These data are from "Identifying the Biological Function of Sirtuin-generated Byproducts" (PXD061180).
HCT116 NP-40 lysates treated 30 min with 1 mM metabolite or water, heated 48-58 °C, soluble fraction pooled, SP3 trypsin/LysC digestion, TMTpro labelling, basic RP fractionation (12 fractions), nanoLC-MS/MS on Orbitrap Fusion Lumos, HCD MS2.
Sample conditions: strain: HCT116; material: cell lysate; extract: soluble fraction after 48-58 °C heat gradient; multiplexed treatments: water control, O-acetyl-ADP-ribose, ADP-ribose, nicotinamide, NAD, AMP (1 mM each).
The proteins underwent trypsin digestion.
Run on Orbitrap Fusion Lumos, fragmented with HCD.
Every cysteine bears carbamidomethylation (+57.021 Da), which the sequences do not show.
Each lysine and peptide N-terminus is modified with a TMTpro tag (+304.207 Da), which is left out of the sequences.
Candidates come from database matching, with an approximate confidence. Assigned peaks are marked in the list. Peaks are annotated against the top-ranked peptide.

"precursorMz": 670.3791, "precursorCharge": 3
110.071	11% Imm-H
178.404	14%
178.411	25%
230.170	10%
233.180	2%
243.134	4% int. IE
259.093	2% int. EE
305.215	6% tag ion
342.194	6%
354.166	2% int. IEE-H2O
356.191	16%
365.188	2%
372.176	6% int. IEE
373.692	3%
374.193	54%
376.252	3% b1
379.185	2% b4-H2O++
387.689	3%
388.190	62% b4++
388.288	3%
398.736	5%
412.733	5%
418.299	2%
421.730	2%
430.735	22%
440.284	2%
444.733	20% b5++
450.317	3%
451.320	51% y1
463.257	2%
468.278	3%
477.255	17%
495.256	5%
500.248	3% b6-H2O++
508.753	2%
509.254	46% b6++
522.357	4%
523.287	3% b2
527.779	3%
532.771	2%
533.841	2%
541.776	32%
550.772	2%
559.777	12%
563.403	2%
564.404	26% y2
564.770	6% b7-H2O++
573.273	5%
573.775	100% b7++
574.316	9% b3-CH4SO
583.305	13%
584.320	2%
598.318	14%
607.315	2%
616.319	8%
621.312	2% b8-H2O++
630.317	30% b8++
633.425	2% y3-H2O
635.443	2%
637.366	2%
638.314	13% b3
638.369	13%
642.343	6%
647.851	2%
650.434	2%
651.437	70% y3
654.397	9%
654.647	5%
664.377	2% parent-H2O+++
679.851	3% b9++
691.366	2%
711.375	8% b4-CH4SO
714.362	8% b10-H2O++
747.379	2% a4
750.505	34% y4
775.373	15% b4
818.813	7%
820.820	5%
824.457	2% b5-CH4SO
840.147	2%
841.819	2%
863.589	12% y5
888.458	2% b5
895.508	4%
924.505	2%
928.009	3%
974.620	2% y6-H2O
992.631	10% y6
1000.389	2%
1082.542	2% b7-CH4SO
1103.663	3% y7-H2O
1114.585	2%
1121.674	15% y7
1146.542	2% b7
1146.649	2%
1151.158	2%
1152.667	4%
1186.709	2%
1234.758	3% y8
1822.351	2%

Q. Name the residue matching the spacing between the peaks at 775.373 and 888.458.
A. The spacing of 113.085 matches leucine or isoleucine (L/I), whose residue mass is 113.084.

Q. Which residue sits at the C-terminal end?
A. Lysine (K)

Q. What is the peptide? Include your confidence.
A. AM[+15.9949]DHIEELVSLK, probability 0.99

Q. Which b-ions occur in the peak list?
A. b1, b2, b3, b4, b5, b6, b7, b8 and b9.

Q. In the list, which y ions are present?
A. y1, y2, y3, y4, y5, y6, y7 and y8.

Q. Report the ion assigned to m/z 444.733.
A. That peak, m/z 444.733, is b5++: the first 5 residues (AMDHI), charge 2+.

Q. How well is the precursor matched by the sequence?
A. The computed m/z is 670.3793; the error is therefore -0.3 ppm.